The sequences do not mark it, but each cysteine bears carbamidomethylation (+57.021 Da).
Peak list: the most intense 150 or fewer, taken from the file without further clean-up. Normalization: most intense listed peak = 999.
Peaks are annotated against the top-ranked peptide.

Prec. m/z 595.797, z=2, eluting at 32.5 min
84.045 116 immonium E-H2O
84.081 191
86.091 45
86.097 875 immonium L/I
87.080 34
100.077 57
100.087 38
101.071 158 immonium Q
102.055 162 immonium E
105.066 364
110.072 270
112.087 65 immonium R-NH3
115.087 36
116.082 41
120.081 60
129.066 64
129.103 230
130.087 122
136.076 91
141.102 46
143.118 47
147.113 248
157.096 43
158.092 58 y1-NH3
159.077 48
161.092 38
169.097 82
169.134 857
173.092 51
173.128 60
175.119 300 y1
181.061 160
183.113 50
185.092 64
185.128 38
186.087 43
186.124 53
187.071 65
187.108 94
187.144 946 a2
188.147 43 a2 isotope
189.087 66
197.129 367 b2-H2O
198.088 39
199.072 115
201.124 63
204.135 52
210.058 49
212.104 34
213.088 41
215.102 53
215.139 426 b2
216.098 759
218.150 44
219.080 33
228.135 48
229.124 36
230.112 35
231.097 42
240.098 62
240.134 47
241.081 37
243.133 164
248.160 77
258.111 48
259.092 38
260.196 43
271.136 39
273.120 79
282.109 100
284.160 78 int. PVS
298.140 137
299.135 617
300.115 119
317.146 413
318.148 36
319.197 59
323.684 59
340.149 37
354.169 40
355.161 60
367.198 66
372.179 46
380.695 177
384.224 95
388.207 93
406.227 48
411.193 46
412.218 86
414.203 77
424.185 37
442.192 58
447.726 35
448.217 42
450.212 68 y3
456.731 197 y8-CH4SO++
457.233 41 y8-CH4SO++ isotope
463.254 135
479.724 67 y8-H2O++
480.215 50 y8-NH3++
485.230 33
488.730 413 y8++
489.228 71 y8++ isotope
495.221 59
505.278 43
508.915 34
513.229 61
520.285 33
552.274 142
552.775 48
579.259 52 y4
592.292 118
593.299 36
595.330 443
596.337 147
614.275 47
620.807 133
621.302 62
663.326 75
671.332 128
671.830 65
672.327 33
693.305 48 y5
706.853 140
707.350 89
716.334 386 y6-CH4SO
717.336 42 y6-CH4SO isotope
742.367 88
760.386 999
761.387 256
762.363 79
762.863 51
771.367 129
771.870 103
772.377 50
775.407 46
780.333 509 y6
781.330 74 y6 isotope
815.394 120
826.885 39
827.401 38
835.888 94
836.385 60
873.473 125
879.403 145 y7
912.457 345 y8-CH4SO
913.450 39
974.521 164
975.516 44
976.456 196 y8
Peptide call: TIPVSNEQM(+15.99)R, probability 0.99
Modifications: oxidation on M9
Elemental formula: C48H83N15O18S
Cleavages seen: 7 of 9
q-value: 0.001
Order taken from the database: T1-I2, Q8-M9
Probably mixed in: SQTLPAEGSATK, 2+, precursor 595.31. Ions: y1 at 147.113; b2 at 216.098; y2 at 248.160; b3 at 317.146; y3 at 319.197; y5 at 463.254; y6 at 592.292; y8 at 760.386; y9 at 873.473; y10 at 974.521

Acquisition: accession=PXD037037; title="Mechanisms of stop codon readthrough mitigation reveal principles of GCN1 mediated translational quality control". Species in the dataset: Caenorhabditis elegans and Homo sapiens. Proteins were cut into peptides with trypsin. Tandem mass spectra were obtained on Q Exactive HF by means of HCD fragmentation.